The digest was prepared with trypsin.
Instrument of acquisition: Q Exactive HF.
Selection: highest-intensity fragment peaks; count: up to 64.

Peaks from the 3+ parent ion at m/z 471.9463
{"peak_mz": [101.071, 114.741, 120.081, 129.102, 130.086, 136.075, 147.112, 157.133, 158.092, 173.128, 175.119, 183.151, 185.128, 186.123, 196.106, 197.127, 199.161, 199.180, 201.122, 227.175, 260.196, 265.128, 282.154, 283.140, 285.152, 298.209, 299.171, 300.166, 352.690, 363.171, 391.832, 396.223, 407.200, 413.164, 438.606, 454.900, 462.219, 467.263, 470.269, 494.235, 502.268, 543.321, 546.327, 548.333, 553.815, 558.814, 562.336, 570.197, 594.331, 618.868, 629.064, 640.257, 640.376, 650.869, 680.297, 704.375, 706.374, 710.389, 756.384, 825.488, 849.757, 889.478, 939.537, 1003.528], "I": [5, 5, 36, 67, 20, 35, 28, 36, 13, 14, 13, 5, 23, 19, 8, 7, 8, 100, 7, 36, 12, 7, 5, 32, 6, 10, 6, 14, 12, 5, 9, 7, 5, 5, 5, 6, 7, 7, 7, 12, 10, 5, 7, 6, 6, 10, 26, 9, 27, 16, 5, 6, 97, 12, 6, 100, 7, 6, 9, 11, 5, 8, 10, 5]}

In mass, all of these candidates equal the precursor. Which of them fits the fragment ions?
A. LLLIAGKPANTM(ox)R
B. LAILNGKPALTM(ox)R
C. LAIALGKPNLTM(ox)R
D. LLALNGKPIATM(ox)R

The answer is LLALNGKPIATM(ox)R, option D.

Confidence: near certain
Peaks accounted for:
- 175.119: y1
- 494.235: y4
- 704.375: y6
- 352.690: y6^2+
- 889.478: y8
- 1003.528: y9
- 502.268: y9^2+
- 558.814: y10^2+
- 594.331: y11^2+
- 650.869: y12^2+
- 227.175: b2
- 298.209: b3
- 158.092: y1-17
- 543.321: y5-64
- 640.376: y6-64
- 825.488: y8-64
- 939.537: y9-64
- 470.269: y9-64^2+
- 618.868: y12-64^2+
- 199.180: a2
- 285.152: internal LNG
- 299.171: internal ALN
- 300.166: internal NGK